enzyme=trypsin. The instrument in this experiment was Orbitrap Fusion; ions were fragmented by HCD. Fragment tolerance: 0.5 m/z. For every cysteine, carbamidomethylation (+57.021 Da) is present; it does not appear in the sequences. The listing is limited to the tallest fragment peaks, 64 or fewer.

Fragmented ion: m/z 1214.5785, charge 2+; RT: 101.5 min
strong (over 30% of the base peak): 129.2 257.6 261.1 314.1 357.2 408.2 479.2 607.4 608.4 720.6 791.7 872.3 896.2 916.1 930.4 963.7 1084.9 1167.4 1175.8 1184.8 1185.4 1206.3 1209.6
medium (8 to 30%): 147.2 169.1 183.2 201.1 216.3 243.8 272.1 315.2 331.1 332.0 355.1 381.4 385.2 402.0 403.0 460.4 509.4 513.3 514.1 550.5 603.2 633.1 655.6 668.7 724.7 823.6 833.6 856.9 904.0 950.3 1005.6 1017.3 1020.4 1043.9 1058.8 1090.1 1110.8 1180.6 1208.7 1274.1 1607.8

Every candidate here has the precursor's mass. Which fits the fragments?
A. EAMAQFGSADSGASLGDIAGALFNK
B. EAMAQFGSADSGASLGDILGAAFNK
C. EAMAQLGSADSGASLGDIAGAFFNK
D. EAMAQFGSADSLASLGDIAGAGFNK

B, sequence EAMAQFGSADSGASLGDILGAAFNK.

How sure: secure, 99%
What each peak is: {"147.2": "y1", "261.1": "y2", "408.2": "y3", "479.2": "y4", "550.5": "y5", "607.4": "y6", "720.6": "y7", "833.6": "y8", "1005.6": "y10", "201.1": "b2", "332.0": "b3", "129.2": "y1-H2O", "183.2": "b2-H2O", "314.1": "b3-H2O", "385.2": "b4-H2O", "513.3": "b5-H2O"}